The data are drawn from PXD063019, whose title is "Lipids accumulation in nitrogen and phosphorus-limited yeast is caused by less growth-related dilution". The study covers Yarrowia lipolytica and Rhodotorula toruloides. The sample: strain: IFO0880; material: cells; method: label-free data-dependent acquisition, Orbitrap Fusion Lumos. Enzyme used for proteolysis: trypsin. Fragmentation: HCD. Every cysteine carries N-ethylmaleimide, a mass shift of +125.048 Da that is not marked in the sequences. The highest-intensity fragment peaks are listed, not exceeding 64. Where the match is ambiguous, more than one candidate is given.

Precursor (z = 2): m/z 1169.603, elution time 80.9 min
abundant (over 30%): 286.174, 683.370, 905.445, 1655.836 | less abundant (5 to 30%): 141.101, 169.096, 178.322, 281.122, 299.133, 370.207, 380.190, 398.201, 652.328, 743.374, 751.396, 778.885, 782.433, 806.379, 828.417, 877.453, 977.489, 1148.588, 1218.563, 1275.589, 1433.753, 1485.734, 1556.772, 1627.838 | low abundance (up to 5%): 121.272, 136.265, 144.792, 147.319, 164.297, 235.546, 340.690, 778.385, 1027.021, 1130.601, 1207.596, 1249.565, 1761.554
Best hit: RDSYGNLVPSEGPLAVPNSVPAV 0.90
Modifications: none; Monoisotopic mass: 2337.1965 Da; Intensity explained: 81%; Cleavages seen: 9 of 22; Order not fixed by the main ion series: R1-L7, P9-E11, P13-L14, P17-S19, P21-V23
Peaks accounted for: 286.174 = y(3) | 683.370 = y(7) | 782.433 = y(8) | 1433.753 = y(15) | 806.379 = b(7) | 905.445 = b(8) | 1218.563 = b(11) | 1275.589 = b(12) | 1485.734 = b(14) | 743.374 = b(14)++ | 1556.772 = b(15) | 778.885 = b(15)++ | 1655.836 = b(16) | 828.417 = b(16)++ | 977.489 = b(19)++ | 1027.021 = b(20)++ | 778.385 = a(7) | 877.453 = a(8) | 1627.838 = a(16) | 141.101 = PA-CO internal | 169.096 = PA internal | 281.122 = PNS-H2O internal | 299.133 = PNS internal | 398.201 = VPNS internal